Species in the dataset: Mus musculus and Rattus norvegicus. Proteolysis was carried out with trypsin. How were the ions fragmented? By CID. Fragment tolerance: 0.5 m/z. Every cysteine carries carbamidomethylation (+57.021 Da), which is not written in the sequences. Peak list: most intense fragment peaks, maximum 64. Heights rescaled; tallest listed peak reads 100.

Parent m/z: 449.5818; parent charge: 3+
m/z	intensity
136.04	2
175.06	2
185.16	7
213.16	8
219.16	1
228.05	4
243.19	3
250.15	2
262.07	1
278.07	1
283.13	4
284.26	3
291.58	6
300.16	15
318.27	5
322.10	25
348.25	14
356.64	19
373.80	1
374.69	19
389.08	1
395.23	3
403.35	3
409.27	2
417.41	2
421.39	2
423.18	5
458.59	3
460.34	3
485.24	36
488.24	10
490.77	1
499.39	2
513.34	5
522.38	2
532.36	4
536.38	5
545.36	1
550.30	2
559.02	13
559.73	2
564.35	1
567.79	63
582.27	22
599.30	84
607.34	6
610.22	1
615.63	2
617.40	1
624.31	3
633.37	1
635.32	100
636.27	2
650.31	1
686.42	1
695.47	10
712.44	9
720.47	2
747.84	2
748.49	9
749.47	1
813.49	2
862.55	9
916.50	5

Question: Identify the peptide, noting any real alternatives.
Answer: {"VIAFGFLNYFR": "firm"}

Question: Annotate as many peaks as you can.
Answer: y1 175.06, a2 185.16, b2 213.16, y3++ 243.19, y4++ 300.16, b6++ 318.27, y2 322.10, y5++ 356.64, b7++ 374.69, y3 485.24, b5 488.24, b9++ 513.34, y8++ 532.36, y9++ 567.79, y4-NH3 582.27, y4 599.30, y10++ 624.31, b6 635.32, b6 13C 636.27, y5 712.44, b7 748.49, b7 13C 749.47, b8 862.55, y7 916.50

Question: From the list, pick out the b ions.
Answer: b2, b5, b6, b7, b8 and b9.

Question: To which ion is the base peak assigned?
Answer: Assignment for m/z 635.32: b6, i.e. the first 6 residues (VIAFGF), charge 1+.

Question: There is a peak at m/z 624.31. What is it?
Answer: m/z 624.31 is assigned as y10++, that is, the last 10 residues (IAFGFLNYFR), charge 2+.

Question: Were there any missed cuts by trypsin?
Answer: Zero.